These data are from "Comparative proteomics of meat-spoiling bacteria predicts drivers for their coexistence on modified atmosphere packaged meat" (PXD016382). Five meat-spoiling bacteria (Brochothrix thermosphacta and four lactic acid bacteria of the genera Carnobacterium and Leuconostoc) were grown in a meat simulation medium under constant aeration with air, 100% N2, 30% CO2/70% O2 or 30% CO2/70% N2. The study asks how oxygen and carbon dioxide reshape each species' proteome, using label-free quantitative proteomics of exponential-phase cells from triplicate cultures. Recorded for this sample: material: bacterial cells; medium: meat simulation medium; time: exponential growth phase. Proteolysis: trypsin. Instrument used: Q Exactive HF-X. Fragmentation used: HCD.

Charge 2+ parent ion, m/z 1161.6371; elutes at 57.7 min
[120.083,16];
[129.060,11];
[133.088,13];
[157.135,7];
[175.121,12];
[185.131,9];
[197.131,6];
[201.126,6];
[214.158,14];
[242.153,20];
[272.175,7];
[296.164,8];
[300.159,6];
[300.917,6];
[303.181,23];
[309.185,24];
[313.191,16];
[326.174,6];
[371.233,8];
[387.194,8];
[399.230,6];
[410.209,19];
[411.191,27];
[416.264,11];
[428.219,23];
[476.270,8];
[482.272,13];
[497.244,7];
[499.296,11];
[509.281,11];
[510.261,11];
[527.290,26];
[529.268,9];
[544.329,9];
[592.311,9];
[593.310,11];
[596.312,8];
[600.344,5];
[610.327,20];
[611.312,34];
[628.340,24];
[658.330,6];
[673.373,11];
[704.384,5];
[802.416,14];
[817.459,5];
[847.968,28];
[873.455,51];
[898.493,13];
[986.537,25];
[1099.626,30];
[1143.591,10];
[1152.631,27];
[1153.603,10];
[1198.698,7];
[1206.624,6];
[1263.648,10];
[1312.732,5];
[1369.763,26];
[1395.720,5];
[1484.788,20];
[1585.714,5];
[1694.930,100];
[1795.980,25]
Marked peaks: 1694.930 is y16; 873.455 is y8; 611.312 is b6-NH3; 1099.626 is y10; 847.968 is y16^2; 411.191 is b4-NH3; 1152.631 is prec-H2O^2; 1369.763 is y13; 527.290 is b5; 1795.980 is y17; 986.537 is y9; 628.340 is b6; 428.219 is b4; 303.181 is y3; 610.327 is b6-H2O; 1484.788 is y14; 242.153 is b2; 410.209 is b4-H2O; 313.191 is b3; 802.416 is y7; 214.158 is a2; 898.493 is y17^2; 175.121 is y1; 510.261 is b5-NH3; 509.281 is b5-H2O; 673.373 is y6; 416.264 is y4; 499.296 is a5; 544.329 is y5; 185.131 is internal LA; 387.194 is internal ADVT; 296.164 is b3-NH3; 596.312 is internal PIDGNV; 497.244 is internal PIDGN; 157.135 is internal LA-CO; 1198.698 is y11; 326.174 is internal PID; 399.230 is internal LADV; 300.159 is internal LAD; 1206.624 is b12-NH3; 201.126 is internal VT; 600.344 is a6; 1312.732 is y12
What it could be:
  QLADVTPIDGNVLIAEEQIGAR: 0.99
Mods: none; Calculated mass: 2321.2227 Da; Mass error: +15.9 ppm; Intensity explained: 80%; Cleavages seen: 18 of 21; Observed mass: 2321.260 Da